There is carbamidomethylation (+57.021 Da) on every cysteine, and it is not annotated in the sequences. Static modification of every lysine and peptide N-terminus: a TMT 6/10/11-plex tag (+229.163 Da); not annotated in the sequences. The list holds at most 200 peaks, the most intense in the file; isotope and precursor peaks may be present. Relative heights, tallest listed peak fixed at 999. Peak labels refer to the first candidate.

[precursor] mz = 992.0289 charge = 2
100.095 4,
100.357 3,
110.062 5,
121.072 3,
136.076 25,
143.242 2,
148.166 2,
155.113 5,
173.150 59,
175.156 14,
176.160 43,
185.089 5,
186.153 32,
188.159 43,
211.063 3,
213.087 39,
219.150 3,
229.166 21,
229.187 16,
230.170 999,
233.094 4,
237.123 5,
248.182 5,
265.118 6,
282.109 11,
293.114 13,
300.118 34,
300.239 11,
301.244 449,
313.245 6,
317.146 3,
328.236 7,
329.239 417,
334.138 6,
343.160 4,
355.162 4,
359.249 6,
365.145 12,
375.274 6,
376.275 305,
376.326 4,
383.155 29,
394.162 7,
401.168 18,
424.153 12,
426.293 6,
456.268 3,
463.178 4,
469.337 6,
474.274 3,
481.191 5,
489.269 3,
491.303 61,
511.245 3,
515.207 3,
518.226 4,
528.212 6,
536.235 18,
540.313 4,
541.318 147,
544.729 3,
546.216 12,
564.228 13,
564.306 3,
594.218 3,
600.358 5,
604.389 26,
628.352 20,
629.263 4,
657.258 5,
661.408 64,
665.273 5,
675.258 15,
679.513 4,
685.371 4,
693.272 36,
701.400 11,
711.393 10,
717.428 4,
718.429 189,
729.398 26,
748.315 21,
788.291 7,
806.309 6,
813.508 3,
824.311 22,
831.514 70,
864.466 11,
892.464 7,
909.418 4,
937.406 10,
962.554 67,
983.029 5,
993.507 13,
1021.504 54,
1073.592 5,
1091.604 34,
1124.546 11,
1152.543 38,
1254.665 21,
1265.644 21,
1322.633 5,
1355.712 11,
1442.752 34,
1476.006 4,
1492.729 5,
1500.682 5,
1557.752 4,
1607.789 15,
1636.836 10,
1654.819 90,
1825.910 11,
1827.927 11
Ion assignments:
136.076,imm Y
213.087,internal PD
230.170,cleaved tag
237.123,internal TY-CO
265.118,internal TY
282.109,internal PDS-H2O
293.114,internal YE
300.118,internal PDS
301.244,a1
329.239,b1
343.160,internal GGLD
359.249,y1-NH3
376.275,y1
394.162,internal TYE
401.168,internal PDST
424.153,internal YEM
426.293,b2
474.274,y2-NH3
481.191,internal STYE
491.303,y2
541.318,b3
564.228,internal PDSTY
600.358,a4
604.389,y3
628.352,b4
661.408,y4
693.272,internal PDSTYE
701.400,y5-NH3
711.393,b5-H2O
718.429,y5
729.398,b5
813.508,y6-H2O
831.514,y6
864.466,a6
892.464,b6
962.554,y7
983.029,parent-H2O++
993.507,a7
1021.504,b7
1073.592,y8-H2O
1091.604,y8
1124.546,a8
1152.543,b8
1254.665,y9
1355.712,y10
1442.752,y11
1607.789,b13
1654.819,y13
Ranked matches:
  VPDSTYEMIGGLDK: 99%
Calculated monoisotopic mass: 1982.0436 Da
Mass error: -0.2 ppm
Intensity explained: 85%
Protein: 26S proteasome regulatory subunit 8 (PSMC5, P62195)
Location: 143-156
Protein's organism: Homo sapiens
Residues whose order the peaks leave open: none

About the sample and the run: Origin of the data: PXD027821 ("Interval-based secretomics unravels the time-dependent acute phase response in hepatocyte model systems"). Sample organism: Homo sapiens. Sample details: material: secretome (cell culture supernatant). The peptides come from proteins digested with trypsin. The mass spectrometer used for acquisition was Q Exactive.